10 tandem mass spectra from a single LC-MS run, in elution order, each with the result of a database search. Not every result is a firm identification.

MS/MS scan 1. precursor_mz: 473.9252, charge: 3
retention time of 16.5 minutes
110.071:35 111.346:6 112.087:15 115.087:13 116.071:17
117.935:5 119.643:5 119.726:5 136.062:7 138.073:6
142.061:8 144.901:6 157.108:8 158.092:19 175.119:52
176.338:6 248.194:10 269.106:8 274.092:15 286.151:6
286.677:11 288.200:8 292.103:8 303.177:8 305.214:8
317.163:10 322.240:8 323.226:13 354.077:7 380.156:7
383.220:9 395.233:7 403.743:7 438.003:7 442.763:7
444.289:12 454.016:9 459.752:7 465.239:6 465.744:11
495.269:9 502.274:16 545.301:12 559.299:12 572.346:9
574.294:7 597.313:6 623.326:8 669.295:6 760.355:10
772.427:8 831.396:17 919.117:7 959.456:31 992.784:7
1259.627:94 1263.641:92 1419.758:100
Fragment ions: 175.119 = y1 +R; 303.177 = y2 +Q; 502.274 = y4 +AQ; 760.355 = y6 +EE; 831.396 = y7 +A; 959.456 = y8 +Q; 395.233 = b4²⁺; 459.752 = b5²⁺ +E; 495.269 = b6²⁺ +A; 559.299 = b7²⁺ +Q; 623.326 = b8²⁺ +Q; 157.108 = y1-H2O; 158.092 = y1-NH3; 286.151 = y2-NH3; 572.346 = b2-NH3; 286.677 = b2-NH3²⁺; 772.427 = b4-NH3; 1419.758 = precursor; 112.087 = imm. R-NH3; 305.214 = whole tag
Peptide matches:
1. [+304.2071]-RQAEEAQQR | 99%
Elemental formula: C51[13C]7H99N19[15N]2O20
Precursor neutral mass: 1418.754 Da

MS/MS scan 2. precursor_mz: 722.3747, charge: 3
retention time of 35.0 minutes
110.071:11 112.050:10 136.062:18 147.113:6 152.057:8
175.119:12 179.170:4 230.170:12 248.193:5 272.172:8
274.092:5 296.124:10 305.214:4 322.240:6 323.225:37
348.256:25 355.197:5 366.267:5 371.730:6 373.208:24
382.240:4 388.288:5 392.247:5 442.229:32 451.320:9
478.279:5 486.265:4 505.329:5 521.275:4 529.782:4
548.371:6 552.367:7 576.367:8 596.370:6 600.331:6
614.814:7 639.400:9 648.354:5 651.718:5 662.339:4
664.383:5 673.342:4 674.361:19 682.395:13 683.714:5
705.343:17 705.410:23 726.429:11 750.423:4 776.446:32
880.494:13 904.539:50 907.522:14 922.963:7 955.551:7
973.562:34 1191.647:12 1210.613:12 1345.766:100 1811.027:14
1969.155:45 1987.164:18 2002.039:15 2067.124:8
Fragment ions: 451.320 = y1 +K[+304.2071]; 552.367 = y2 +T; 639.400 = y3 +S; 726.429 = y4 +S; 505.329 = b2 +[+304.2071]-IS; 486.265 = b7²⁺; 529.782 = b8²⁺ +S; 614.814 = b10-H3PO4²⁺; 110.071 = imm. H; 305.214 = whole tag
Peptide matches:
1. [+304.2071]-ISQHGGSSTS[+79.9663]LSSTK[+304.2071] | 60%
2. [+304.2071]-ISQHGGSST[+79.9663]SLSSTK[+304.2071] | 25%
The site of the modification is ambiguous.
Precursor neutral mass: 2164.102 Da

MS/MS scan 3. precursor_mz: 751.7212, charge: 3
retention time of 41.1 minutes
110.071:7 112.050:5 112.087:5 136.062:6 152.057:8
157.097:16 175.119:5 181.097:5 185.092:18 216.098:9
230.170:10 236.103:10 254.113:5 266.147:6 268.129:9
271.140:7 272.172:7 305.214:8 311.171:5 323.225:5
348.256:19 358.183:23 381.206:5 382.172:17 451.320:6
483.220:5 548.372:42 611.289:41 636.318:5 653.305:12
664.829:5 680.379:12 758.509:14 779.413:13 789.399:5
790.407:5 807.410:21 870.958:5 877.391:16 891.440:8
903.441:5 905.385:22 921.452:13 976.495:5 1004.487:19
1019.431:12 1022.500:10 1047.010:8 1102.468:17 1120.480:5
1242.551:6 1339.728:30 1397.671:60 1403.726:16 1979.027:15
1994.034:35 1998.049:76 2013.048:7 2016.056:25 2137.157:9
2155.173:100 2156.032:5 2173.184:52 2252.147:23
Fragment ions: 451.320 = y1 +K[+304.2071]; 548.372 = y2 +P; 758.509 = y4 +PI; 891.440 = b5; 636.318 = b8²⁺ +SHR; 664.829 = b9²⁺ +G; 1397.671 = b10-H3PO4; 110.071 = imm. H; 112.087 = imm. R-NH3; 305.214 = whole tag
Peptide matches:
1. [+304.2071]-QAEEESHRGS[+79.9663]PIPK[+304.2071] | 90%
Elemental formula: C81[13C]14H156N23[15N]4O33P
Precursor neutral mass: 2252.142 Da

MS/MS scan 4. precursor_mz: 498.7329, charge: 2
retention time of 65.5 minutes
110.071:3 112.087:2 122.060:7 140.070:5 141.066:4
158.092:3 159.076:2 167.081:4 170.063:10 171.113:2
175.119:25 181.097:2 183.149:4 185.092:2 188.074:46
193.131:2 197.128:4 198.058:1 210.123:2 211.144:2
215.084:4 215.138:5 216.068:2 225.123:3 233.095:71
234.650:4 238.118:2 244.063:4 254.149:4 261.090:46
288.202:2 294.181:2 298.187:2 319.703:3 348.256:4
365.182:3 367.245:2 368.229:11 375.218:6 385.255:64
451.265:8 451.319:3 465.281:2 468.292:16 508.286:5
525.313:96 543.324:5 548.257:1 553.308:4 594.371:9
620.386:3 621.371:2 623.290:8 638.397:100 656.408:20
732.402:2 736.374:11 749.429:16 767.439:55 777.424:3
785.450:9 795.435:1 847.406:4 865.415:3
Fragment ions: 175.119 = y1 +R; 288.202 = y2 +L; 623.290 = y5 +PAS[+79.9663]; 736.374 = y6 +I; 261.090 = b2 +[+42.0106]-AM[+15.9949]; 158.092 = y1-NH3; 525.313 = y5-H3PO4; 638.397 = y6-H3PO4; 319.703 = y6-H3PO4²⁺; 233.095 = a2; 183.149 = internal IP-CO; 211.144 = internal IP; 112.087 = imm. R-NH3
Peptide matches:
1. [+42.0106]-AM[+15.9949]IPAS[+79.9663]LR | 98%
Elemental formula: C39H70N11O15PS
Precursor neutral mass: 995.451 Da

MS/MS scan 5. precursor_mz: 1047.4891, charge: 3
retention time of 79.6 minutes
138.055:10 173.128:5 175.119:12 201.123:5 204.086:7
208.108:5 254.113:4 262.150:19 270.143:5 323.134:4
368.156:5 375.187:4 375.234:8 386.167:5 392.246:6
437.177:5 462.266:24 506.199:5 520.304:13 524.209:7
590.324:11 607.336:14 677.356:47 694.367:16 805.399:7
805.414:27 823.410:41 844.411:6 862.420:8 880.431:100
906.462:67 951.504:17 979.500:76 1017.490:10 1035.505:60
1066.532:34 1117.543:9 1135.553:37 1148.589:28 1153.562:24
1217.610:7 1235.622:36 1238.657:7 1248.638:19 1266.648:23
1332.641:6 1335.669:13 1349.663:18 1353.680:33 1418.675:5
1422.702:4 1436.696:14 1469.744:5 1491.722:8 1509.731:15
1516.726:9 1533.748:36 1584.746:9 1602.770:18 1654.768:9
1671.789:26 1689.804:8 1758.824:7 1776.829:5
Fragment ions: 175.119 = y1 +R; 262.150 = y2 +S; 375.234 = y3 +L; 462.266 = y4 +S; 590.324 = y5 +Q; 677.356 = y6 +S; 805.414 = y7 +Q; 906.462 = y8 +T; 1035.505 = y9 +E; 1148.589 = y10 +L; 1235.622 = y11 +S; 1349.663 = y12 +N; 1436.696 = y13 +S; 1533.748 = y14 +P; 392.246 = b1 +[+304.2071]-S; 520.304 = b2 +Q; 607.336 = b3 +S; 694.367 = b4 +S; 823.410 = b5 +E; 880.431 = b6 +G; 979.500 = b7 +V; 1066.532 = b8 +S; 1153.562 = b9 +S; 1266.648 = b10 +L; 1353.680 = b11 +S; 1017.490 = y9-H2O; 1217.610 = y11-H2O; 1332.641 = y12-NH3; 1418.675 = y13-H2O; 1516.726 = y14-NH3; 1602.770 = y15-H3PO4; 1689.804 = y16-H3PO4; 1776.829 = y17-H3PO4; 805.399 = b5-H2O; 862.420 = b6-H2O; 1135.553 = b9-H2O; 1248.638 = b10-H2O; 1335.669 = b11-H2O; 1422.702 = b12-H2O; 1509.731 = b13-H3PO4; 951.504 = a7; 1238.657 = a10; 173.128 = internal SL-CO; 201.123 = internal SL; 375.187 = internal SSLS; 386.167 = internal PSNS
Peptide matches:
1. [+304.2071]-SQSSEGVSSLSSS[+79.9663]PSNSLETQSQSLSR | 90%
2. [+304.2071]-SQSSEGVSSLSS[+79.9663]SPSNSLETQSQSLSR | 5%
The site of the modification is ambiguous.
Elemental formula: C116[13C]7H208N35[15N]2O56P
Precursor neutral mass: 3139.445 Da

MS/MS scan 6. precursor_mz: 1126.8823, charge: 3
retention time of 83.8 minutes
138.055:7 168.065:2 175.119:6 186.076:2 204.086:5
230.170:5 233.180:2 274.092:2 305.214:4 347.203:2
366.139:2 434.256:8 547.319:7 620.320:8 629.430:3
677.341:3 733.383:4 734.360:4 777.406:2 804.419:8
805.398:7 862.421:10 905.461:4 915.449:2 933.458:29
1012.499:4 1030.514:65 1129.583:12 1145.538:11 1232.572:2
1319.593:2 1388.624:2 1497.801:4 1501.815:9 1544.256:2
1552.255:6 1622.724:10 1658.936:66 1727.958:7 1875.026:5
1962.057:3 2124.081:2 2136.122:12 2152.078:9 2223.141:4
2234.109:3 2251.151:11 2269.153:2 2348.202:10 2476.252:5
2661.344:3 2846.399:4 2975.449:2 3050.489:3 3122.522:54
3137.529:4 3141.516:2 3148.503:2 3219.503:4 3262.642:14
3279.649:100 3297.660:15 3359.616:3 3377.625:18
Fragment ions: 175.119 = y1 +R; 347.203 = y3 +AT; 547.319 = y5 +SL; 733.383 = y7 +GE; 804.419 = y8 +A; 1129.583 = y11 +VPE; 1658.936 = y13 +PK[+304.2071]; 2234.109 = y18; 434.256 = b1 +[+304.2071]-E; 620.320 = b3 +GE; 677.341 = b4 +G; 734.360 = b5 +G; 805.398 = b6 +A; 862.421 = b7 +G; 933.458 = b8 +A; 1030.514 = b9 +P; 1145.538 = b10 +D; 1232.572 = b11 +S; 1319.593 = b12 +S; 1727.958 = y14-H3PO4; 1875.026 = y15-H3PO4; 1962.057 = y16-H3PO4; 2136.122 = y18-H3PO4; 2476.252 = y22-H3PO4; 2661.344 = y25-H3PO4; 915.449 = b8-H2O; 1012.499 = b9-H2O; 1388.624 = b13-H2O; 1622.724 = b15-H3PO4; 2152.078 = b17-H3PO4; 2251.151 = b18-H3PO4; 2348.202 = b19-H3PO4; 777.406 = a6; 905.461 = a8; 629.430 = internal PK[+304.2071]V; 305.214 = whole tag
Peptide matches:
1. [+304.2071]-EGEGGAGAPDSSSFS[+79.9663]PK[+304.2071]VPEAGESLATR | 98%
Elemental formula: C128[13C]14H227N34[15N]4O54P
Precursor neutral mass: 3377.625 Da

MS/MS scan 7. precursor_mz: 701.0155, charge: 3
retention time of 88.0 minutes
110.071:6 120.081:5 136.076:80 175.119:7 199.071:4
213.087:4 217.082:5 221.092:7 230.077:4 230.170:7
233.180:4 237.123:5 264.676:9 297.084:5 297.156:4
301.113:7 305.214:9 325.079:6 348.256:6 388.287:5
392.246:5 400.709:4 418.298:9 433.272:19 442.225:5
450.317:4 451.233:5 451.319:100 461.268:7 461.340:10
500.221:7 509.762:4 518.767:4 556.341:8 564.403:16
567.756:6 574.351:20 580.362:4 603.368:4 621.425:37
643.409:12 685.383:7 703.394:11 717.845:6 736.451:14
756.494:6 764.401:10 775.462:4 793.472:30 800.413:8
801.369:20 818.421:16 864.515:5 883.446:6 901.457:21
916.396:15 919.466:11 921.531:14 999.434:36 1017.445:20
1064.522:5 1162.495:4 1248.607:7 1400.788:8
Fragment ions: 451.319 = y1 +K[+304.2071]; 564.403 = y2 +L; 621.425 = y3 +G; 736.451 = y4 +D; 793.472 = y5 +G; 864.515 = y6 +A; 921.531 = y7 +G; 461.268 = y7²⁺; 392.246 = b1 +[+304.2071]-S; 801.369 = b4 +S[+79.9663]LE; 916.396 = b5 +D; 1017.445 = b6 +T; 775.462 = y5-H2O; 574.351 = b3-H3PO4; 703.394 = b4-H3PO4; 818.421 = b5-H3PO4; 919.466 = b6-H3PO4; 999.434 = b6-H2O; 1162.495 = b7-H2O; 199.071 = internal DT-H2O; 217.082 = internal DT; 221.092 = internal YG; 230.077 = internal GDG; 301.113 = internal GAGD; 136.076 = imm. Y; 305.214 = whole tag
Peptide matches:
1. [+304.2071]-SS[+79.9663]LEDTYGAGDGLK[+304.2071] | 98%
Elemental formula: C75[13C]14H144N17[15N]4O34P
Precursor neutral mass: 2100.025 Da

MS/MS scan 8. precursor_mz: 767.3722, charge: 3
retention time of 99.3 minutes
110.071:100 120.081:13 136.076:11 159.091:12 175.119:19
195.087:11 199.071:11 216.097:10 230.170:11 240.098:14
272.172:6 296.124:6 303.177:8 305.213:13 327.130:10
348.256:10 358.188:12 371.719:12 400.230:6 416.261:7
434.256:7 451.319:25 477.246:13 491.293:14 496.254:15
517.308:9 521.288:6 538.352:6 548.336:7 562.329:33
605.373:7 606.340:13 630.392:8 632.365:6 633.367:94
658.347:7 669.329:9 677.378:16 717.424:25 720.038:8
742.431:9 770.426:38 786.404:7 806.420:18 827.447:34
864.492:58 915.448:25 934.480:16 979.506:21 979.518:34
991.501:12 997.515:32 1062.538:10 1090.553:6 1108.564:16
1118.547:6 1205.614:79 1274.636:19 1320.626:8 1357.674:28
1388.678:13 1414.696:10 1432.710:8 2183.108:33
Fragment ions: 175.119 = y1 +R; 303.177 = y3 +GA; 416.261 = y4 +L; 517.308 = y5 +T; 630.392 = y6 +L; 717.424 = y7 +S; 864.492 = y8 +F; 979.518 = y9 +D; 1108.564 = y10 +E; 1205.614 = y11 +P; 491.293 = b1 +[+304.2071]-W; 562.329 = b2 +A; 633.367 = b3 +A; 770.426 = b4 +H; 827.447 = b5 +G; 1090.553 = y10-H2O; 1274.636 = y12-H3PO4; 1432.710 = y14-H3PO4; 997.515 = b7-H3PO4; 605.373 = a3; 742.431 = a4; 195.087 = internal HG; 110.071 = imm. H; 120.081 = imm. F; 159.091 = imm. W; 305.213 = whole tag
Peptide matches:
1. [+304.2071]-WAAHGTS[+79.9663]PEDFSLTLGAR | 95%
Elemental formula: C93[13C]7H152N25[15N]2O33P
Precursor neutral mass: 2299.095 Da

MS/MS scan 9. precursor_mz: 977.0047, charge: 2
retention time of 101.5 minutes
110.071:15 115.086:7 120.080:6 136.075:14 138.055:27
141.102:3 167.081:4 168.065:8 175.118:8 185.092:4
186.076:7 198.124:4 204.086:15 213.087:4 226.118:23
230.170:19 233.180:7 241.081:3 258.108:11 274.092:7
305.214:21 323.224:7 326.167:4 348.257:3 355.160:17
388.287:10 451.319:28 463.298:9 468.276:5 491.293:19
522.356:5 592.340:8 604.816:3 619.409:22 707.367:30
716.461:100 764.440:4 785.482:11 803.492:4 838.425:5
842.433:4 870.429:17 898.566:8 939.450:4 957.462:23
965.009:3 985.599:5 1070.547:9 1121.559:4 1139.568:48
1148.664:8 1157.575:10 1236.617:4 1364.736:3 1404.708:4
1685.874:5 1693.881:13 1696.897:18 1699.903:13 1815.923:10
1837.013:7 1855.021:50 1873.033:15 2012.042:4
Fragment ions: 451.319 = y1 +K[+304.2071]; 522.356 = y2 +A; 619.409 = y3 +P; 716.461 = y4 +P; 491.293 = b1 +[+304.2071]-W; 592.340 = b2 +T; 707.367 = b3 +D; 870.429 = b4 +Y; 957.462 = b5 +S; 1070.547 = b6 +L; 785.482 = y5-H3PO4; 898.566 = y6-H3PO4; 985.599 = y7-H3PO4; 1148.664 = y8-H3PO4; 1364.736 = y10-H3PO4; 939.450 = b5-H2O; 1139.568 = b7-H3PO4; 1236.617 = b8-H3PO4; 1404.708 = b10-H3PO4; 463.298 = a1; 842.433 = a4; 136.075 = imm. Y; 305.214 = whole tag
Peptide matches:
1. [+304.2071]-WTDYSLS[+79.9663]PPAK[+304.2071] | 99%
Elemental formula: C75[13C]14H136N15[15N]4O27P
Precursor neutral mass: 1951.995 Da

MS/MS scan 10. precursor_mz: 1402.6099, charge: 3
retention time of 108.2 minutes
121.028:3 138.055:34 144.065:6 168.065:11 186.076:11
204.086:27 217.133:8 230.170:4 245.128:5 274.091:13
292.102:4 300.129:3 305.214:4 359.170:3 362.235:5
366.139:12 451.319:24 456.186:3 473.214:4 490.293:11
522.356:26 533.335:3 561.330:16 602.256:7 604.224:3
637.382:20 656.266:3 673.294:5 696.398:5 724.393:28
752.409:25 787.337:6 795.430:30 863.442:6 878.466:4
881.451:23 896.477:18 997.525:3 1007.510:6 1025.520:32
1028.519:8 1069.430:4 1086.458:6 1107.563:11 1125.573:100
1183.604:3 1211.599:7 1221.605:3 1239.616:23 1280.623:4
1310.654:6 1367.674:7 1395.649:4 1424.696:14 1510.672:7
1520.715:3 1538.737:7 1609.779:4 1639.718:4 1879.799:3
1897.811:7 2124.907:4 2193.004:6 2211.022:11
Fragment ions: 451.319 = y1 +K[+304.2071]; 522.356 = y2 +A; 637.382 = y3 +D; 752.409 = y4 +D; 881.451 = y5 +E; 1028.519 = y6 +F; 1125.573 = y7 +P; 1239.616 = y8 +N; 1310.654 = y9 +A; 1367.674 = y10 +G; 1424.696 = y11 +G; 1538.737 = y12 +N; 1609.779 = y13 +A; 2211.022 = y19; 362.235 = b1 +[+304.2071]-G; 490.293 = b2 +Q; 561.330 = b3 +A; 724.393 = b4 +Y; 795.430 = b5 +A; 896.477 = b6 +T; 1025.520 = b7 +E; 1211.599 = b8 +W; 863.442 = y5-H2O; 1107.563 = y7-H2O; 1221.605 = y8-H2O; 1520.715 = y12-H2O; 2193.004 = y19-H2O; 878.466 = b6-H2O; 1007.510 = b7-H2O; 1280.623 = b9-H3PO4; 1395.649 = b10-H3PO4; 1510.672 = b11-H3PO4; 1639.718 = b12-H3PO4; 1897.811 = b15-H3PO4; 533.335 = a3; 696.398 = a4; 997.525 = a7; 1183.604 = a8; 217.133 = internal PF-CO; 245.128 = internal PF; 300.129 = internal ANGG; 359.170 = internal NPF; 473.214 = internal PFGGN; 602.256 = internal PFGGNE; 604.224 = internal PFEDD; 305.214 = whole tag
Peptide matches:
1. [+304.2071]-GQAYATEWS[+79.9663]DDESGNPFGGNEANGGANPFEDDAK[+304.2071] | 98%
Elemental formula: C164[13C]14H256N43[15N]4O69P
Precursor neutral mass: 4204.808 Da

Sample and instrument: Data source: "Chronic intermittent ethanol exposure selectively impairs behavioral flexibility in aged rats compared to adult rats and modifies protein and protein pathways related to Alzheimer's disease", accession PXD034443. The biological source of the sample is Rattus norvegicus. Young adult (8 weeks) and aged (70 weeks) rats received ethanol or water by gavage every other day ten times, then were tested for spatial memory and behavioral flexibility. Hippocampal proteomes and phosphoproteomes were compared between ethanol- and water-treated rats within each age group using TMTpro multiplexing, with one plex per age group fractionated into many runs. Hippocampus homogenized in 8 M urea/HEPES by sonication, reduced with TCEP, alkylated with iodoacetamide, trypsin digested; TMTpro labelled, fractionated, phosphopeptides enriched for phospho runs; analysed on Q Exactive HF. Conditions of this sample: material: hippocampus; time: aged (70 weeks old at start); extract: phosphopeptide enrichment; tmt mix: ethanol gavage and water gavage rats; fraction: 4. Proteins were cut into peptides with trypsin. Instrument of acquisition: Q Exactive HF.